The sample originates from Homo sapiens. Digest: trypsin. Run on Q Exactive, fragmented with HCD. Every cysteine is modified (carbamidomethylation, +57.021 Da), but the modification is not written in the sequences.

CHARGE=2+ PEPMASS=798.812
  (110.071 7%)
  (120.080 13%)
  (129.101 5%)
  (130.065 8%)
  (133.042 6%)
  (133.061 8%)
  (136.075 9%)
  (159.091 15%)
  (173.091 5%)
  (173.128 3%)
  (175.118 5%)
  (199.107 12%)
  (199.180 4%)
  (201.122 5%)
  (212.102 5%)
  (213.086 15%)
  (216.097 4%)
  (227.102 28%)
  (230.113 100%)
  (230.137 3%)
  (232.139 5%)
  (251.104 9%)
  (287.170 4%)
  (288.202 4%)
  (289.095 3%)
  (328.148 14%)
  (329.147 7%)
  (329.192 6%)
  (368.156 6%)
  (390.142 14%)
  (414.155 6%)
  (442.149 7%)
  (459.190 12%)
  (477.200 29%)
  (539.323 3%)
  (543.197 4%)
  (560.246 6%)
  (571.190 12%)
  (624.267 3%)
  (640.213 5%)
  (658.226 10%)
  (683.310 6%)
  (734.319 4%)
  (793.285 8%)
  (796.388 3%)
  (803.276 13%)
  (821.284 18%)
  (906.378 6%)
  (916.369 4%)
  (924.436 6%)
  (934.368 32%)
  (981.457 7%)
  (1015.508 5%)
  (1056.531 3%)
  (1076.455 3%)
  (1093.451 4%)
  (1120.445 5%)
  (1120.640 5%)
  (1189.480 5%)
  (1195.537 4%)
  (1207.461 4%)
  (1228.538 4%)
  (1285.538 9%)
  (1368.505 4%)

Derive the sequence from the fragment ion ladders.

The precursor, m/z 798.812 with charge state 2+, has neutral mass 1595.609 Da.

In the y series, reading runs from the C-terminus and begins at water plus a proton (19.018):
y1 133.061: +114.043 = N
y2 230.113: +97.052 = P
y3 390.142: +160.029 = C(+57.02)
Step from the final y ion to the whole peptide (MH+): 1206.47 = residues not identified by this step

Stepping through the b ions from the N-terminus, beginning from a proton (1.007):
b? 442.149: +441.142 = residues not identified by this step
b? 571.190: +129.041 = E
b? 658.226: +87.036 = S
b? 821.284: +163.058 = Y
b? 934.368: +113.084 = L/I
b? 1120.445: +186.077 = W

Given the precursor mass, the b ion at 1120.445 and the y ion at 390.142 break bonds that are 87.04 apart: S

Combined: [441.142 Da]ESYLWSCPN. These steps give only the mass of each gap. L is written for L/I.

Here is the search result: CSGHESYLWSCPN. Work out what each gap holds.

C[+57.0215]SGH accounts for the 441.142 gap (calc. 441.143).
Whole peptide: calculated 1595.613 Da, measured 1595.609.

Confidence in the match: very strong
Assignments: [(133.061, "y1"), (230.113, "y2"), (390.142, "y3"), (442.149, "b4"), (571.190, "b5"), (658.226, "b6"), (821.284, "b7"), (934.368, "b8"), (1120.445, "b9"), (212.102, "y2-H2O"), (213.086, "y2-NH3"), (640.213, "b6-H2O"), (803.276, "b7-H2O"), (133.042, "a1"), (414.155, "a4"), (543.197, "a5"), (793.285, "a7"), (906.378, "a8"), (110.071, "immonium H"), (136.075, "immonium Y"), (159.091, "immonium W")]